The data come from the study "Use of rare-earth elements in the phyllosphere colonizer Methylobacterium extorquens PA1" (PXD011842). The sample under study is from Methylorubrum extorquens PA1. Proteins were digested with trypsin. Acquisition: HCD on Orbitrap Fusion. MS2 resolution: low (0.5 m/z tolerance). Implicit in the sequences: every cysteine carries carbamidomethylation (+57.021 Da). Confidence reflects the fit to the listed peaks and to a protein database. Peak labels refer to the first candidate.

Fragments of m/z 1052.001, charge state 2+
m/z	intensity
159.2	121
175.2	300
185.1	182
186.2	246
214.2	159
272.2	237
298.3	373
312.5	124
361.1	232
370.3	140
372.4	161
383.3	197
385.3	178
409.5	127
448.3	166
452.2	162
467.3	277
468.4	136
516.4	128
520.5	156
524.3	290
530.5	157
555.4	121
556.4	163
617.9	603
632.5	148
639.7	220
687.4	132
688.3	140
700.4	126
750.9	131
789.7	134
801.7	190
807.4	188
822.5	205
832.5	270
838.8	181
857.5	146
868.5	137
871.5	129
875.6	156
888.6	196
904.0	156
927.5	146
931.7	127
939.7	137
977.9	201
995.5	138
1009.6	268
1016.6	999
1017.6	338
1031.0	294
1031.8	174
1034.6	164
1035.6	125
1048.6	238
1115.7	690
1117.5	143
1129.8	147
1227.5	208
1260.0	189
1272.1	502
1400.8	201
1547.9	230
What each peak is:
* 175.2 = y1
* 361.1 = y2
* 524.3 = y3
* 687.4 = y4
* 801.7 = y5
* 888.6 = y6
* 1016.6 = y8
* 1115.7 = y9
* 1272.1 = y11
* 1400.8 = y12
* 1547.9 = y13
* 931.7 = y17++
* 995.5 = y19++
* 185.1 = b2
* 370.3 = b5
* 556.4 = b7
* 832.5 = b9
* 467.3 = b6-H2O
* 214.2 = a3
* 871.5 = b10-H2O or y6-NH3
* 159.2 = immonium W
* 1017.6 = y8 iso1
Sequence: LAGGADAFEGVVGASNYYWR, 99%
PTMs: none | Chemical formula: C96H135N25O29 | Calculated monoisotopic mass: 2101.9858 Da | Intensity explained: 44% | Bond coverage: 15 of 19 | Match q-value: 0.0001 | Taxon: Methylorubrum extorquens | Stretches of unproven order: G4-A5, D6-A7, G10-V11, G13-A14